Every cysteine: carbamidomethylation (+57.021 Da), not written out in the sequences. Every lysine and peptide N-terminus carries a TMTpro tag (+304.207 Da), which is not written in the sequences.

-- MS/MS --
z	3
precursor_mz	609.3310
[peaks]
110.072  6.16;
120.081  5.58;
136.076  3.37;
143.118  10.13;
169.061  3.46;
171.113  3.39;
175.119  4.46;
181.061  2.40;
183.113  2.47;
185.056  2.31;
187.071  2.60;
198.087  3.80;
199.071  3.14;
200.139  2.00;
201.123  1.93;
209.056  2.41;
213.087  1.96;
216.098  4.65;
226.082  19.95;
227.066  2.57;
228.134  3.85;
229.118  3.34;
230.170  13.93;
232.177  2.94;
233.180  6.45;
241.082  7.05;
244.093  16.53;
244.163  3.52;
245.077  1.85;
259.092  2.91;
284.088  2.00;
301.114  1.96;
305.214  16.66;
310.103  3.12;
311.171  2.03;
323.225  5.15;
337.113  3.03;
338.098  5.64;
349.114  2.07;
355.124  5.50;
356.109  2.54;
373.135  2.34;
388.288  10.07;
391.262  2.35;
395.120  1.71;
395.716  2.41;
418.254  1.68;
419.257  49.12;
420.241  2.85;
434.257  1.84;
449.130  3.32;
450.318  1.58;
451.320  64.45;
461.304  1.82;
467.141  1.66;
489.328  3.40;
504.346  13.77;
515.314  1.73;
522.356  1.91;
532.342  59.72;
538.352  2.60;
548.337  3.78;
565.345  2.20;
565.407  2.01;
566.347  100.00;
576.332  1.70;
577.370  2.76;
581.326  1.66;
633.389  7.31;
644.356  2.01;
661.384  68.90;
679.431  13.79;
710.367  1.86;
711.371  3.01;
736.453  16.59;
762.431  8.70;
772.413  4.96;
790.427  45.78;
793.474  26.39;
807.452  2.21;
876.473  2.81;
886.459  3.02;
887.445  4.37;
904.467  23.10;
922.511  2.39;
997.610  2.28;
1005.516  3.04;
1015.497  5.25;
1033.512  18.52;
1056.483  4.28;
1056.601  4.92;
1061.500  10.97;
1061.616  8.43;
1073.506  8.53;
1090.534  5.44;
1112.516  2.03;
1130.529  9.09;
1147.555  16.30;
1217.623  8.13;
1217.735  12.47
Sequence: NIEENEGGLDK
Assignment confidence: 0.99
PTMs: only the fixed ones
Cleavages seen: 10 of 10
Source protein: 1,4-alpha-glucan-branching enzyme-like isoform X1 (LOC103052779, A0A9F2R7C5)
Location: 41-51
Taxon: Python bivittatus
Observed mass: 1824.971 Da
Fragment annotation:
143.118 int. GL-CO
169.061 int. EG-H2O
171.113 int. GL
187.071 int. EG
201.123 int. LD-CO
216.098 int. EN-CO
226.082 int. EN-H2O
228.134 int. GGL
229.118 int. LD
241.082 int. EE-H2O
244.093 int. EN
259.092 int. EE
301.114 int. NEG
305.214 whole tag
355.124 int. EEN-H2O
373.135 int. EEN
391.262 a(1)
419.257 b(1)
451.320 y(1)
504.346 a(2)
515.314 b(2)-NH3
532.342 b(2)
548.337 y(2)-H2O
566.347 y(2)
633.389 a(3)
644.356 b(3)-NH3
661.384 b(3)
679.431 y(3)
736.453 y(4)
762.431 a(4)
772.413 b(4)-H2O
790.427 b(4)
793.474 y(5)
876.473 a(5)
886.459 b(5)-H2O
887.445 b(5)-NH3
904.467 b(5)
922.511 y(6)
1005.516 a(6)
1015.497 b(6)-H2O
1033.512 b(6)
1073.506 b(7)-NH3
1090.534 b(7)
1130.529 b(8)-NH3
1147.555 b(8)

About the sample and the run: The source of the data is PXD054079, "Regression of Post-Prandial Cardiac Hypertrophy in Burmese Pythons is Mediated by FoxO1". organism=Python bivittatus. The sample: material: heart ventricle tissue; mixed: pooled feeding timepoints (TMT multiplex). Proteolysis was carried out with trypsin. Instrument for these spectra: Q Exactive HF-X. Where isotope peaks gave a fragment's charge, it was converted to its singly charged m/z.